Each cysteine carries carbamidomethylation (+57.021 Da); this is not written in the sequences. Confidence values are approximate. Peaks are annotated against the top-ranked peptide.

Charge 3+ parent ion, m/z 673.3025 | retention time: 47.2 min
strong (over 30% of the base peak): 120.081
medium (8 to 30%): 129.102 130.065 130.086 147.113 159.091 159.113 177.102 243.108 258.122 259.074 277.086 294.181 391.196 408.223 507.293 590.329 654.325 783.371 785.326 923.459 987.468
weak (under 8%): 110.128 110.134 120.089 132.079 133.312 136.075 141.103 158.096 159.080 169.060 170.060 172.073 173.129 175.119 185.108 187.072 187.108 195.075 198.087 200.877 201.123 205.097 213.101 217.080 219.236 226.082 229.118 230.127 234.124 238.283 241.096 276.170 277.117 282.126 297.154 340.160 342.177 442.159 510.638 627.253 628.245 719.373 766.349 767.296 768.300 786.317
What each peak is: 120.081: imm F, 129.102: y1-H2O+, 130.086: y1-NH3+, 147.113: y1+, 159.091: imm W, 159.113: int. SV-CO, 169.060: int. EG-H2O, 172.073: int. NG, 177.102: int. GF-CO, 187.072: int. EG, 187.108: int. SV, 201.123: int. VE-CO, 205.097: int. GF, 217.080: int. SE, 229.118: int. VE, 230.127: a2+, 243.108: int. NGA, 258.122: b2+, 259.074: int. EM(ox)-H2O, 276.170: y2-H2O+, 277.086: int. EM(ox), 277.117: int. FE, 294.181: y2+, 391.196: y3-NH3+, 408.223: y3+, 507.293: y4+, 590.329: y5-CH4SO+, 627.253: b6-H2O+, 628.245: b6-NH3+, 654.325: y5+, 719.373: y6-CH4SO+, 766.349: y6-NH3+, 783.371: y6+, 785.326: b8-H2O+, 923.459: y8-CH4SO+, 987.468: y8+
Sequences that fit:
#1 WASENGASVEGFEM(ox)VNFK [90%]
Modifications: oxidation on M14 | Molecular formula: C89H128N22O30S | Theoretical neutral mass: 2016.8887 Da | Cleavages seen: 8 of 17 | Organism: Homo sapiens | Neutral mass: 2016.886 Da | Order taken from the database: W1-A2, S3-E10, G11-F12

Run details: Sample organism: Homo sapiens. Cleavage enzyme: trypsin. The fragmentation method was HCD.